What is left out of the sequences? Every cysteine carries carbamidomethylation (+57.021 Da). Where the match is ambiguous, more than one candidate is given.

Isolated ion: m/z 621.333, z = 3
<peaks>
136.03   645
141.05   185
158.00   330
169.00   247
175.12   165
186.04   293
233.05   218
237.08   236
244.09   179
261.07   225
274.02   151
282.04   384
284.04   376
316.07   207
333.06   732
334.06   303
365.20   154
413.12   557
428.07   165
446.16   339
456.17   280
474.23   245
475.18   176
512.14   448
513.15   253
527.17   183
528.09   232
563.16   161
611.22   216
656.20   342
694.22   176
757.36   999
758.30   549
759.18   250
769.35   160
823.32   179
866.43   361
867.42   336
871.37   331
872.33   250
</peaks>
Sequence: NAFLPAITYNPWEVVK
Match confidence: very likely, 90%
Runners-up: none in contention
Modifications: none; Formula: C90H132N20O23; Calculated mass: 1860.9774 Da; Intensity explained: 44%; From protein: Photosystem II assembly protein Ycf48 (ycf48, Q10YT1); Location: 26-41; Taxon: Trichodesmium erythraeum; Precursor neutral mass: 1860.977 Da; Order not shown by the fragments: N1-A2, P5-Y9, P11-W12, E13-K16
Assignments:
m/z 757.36: y6
m/z 333.06: b3
m/z 136.03: imm Y
m/z 758.30: y6+i
m/z 446.16: b4
m/z 871.37: y7
m/z 158.00: a2
m/z 186.04: b2
m/z 456.17: y4-18
m/z 169.00: b2-17
m/z 474.23: y4
m/z 316.07: b3-17
m/z 428.07: b4-18

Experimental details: Sample origin: Trichodesmium erythraeum IMS101. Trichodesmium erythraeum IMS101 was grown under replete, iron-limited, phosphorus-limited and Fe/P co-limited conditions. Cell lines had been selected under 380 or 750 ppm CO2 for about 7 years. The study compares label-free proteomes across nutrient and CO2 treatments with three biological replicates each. The digesting enzyme was trypsin. Which instrument? Orbitrap Fusion. The fragment scans are low resolution (about ±0.5 m/z).